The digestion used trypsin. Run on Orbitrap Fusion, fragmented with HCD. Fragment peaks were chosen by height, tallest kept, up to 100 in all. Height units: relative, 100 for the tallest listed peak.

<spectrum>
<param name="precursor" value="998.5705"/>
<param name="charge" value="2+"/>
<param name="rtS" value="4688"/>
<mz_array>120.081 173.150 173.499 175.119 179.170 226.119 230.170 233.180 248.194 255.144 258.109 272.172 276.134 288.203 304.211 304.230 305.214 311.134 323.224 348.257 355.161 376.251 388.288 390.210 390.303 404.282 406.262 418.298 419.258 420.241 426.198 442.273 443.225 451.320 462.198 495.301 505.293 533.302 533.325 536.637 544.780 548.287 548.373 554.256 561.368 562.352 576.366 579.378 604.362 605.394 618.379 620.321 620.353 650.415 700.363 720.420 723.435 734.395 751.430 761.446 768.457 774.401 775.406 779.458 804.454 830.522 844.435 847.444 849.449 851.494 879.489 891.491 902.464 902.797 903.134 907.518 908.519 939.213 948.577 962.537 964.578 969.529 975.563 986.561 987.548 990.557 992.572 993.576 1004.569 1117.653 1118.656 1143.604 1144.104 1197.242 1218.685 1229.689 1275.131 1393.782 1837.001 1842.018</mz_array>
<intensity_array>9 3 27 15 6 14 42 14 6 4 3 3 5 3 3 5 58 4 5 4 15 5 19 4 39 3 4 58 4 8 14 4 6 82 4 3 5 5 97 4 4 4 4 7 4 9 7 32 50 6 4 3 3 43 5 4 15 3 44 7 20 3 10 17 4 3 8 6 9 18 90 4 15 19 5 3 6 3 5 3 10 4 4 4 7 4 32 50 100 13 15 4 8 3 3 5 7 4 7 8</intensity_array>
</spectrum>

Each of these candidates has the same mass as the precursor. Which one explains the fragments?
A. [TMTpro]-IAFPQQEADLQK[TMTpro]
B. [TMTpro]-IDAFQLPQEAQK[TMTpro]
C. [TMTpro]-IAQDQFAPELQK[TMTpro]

Candidate B. Compare the matched b and y ions: 3 for A, 13 for B and 4 for C.

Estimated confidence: 99%
Peak labels:
1004.569  y6
533.325  b2
879.489  b5
451.320  y1
418.298  b1
305.214  tag ion
604.362  b3
751.430  b4
650.415  y3
390.303  a1
992.572  b6
579.378  y2
851.494  a5
779.458  y4
723.435  a4
355.161  int PQE
1118.656  y7 iso1
426.198  int PQEA
226.119  int PQ
1117.653  y7
964.578  a6
562.352  y2-NH3
120.081  imm(F)
576.366  a3
987.548  y6-NH3
761.446  y4-H2O
554.256  int PQEAQ
276.134  int FQ
462.198  int DAFQ
561.368  y2-H2O
986.561  y6-H2O
258.109  int QE
907.518  y5